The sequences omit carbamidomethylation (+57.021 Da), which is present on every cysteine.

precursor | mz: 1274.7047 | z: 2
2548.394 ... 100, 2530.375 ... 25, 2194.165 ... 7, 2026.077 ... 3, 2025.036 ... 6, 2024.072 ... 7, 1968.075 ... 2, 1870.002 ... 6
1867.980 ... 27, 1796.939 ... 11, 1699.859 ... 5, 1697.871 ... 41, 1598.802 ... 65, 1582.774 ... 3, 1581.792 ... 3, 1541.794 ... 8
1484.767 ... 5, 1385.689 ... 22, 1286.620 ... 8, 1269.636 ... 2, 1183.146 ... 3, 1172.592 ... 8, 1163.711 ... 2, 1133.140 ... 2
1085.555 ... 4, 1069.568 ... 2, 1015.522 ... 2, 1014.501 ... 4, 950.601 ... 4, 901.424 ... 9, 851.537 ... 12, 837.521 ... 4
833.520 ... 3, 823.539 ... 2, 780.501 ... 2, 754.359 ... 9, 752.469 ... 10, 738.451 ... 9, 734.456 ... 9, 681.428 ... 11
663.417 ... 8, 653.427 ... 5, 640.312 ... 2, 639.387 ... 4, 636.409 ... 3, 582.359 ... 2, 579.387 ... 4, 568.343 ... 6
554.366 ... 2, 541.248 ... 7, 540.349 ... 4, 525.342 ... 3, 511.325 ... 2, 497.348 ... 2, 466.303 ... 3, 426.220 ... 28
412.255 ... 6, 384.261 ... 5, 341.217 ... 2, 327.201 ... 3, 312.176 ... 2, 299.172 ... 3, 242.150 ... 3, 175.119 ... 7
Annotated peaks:
m/z 175.12: y1
m/z 242.15: b3
m/z 299.17: internal-AGLG
m/z 312.18: y2
m/z 327.20: internal-GLGV
m/z 341.22: internal-GLGL
m/z 384.26: a5
m/z 412.26: b5
m/z 426.22: y4
m/z 497.35: a6
m/z 525.34: b6
m/z 541.25: y5
m/z 554.37: a7
m/z 582.36: b7
m/z 640.31: y6
m/z 663.42: b8-H2O
m/z 681.43: b8
m/z 734.46: b9-H2O
m/z 752.47: b9
m/z 754.36: y7
m/z 823.54: a10
m/z 833.52: b10-H2O
m/z 851.54: b10
m/z 901.42: y8
m/z 950.60: b11
m/z 1014.50: y9
m/z 1085.56: y10
m/z 1163.71: b14
m/z 1172.59: y11
m/z 1286.62: y12
m/z 1385.69: y13
m/z 1484.77: y14
m/z 1541.79: y15
m/z 1581.79: y16-NH3
m/z 1598.80: y16
m/z 1697.87: y17
m/z 1796.94: y18
m/z 1867.98: y19
m/z 2024.07: y21
m/z 2194.17: y23
m/z 2548.39: parent
Ranked matches: {"LAGLGLGVAVVGGVVNSALFNVDGGHR": "99%"}
PTMs: none
Calculated mass: 2547.3922 Da
Mass error: +1.1 ppm
Share of listed intensity explained: 82%
Bond coverage: 23 of 26
Protein: Prohibitin (NEMVEDRAFT_v1g177481, A7RG85)
Taxon: Nematostella vectensis
Precursor neutral mass: 2547.395 Da
Order taken from the database: L1-G3

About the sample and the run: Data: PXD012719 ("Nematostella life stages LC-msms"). Organism: Nematostella vectensis. The digest was prepared with trypsin. The instrument was Q Exactive. Note that fragments of known charge are reported as if singly charged.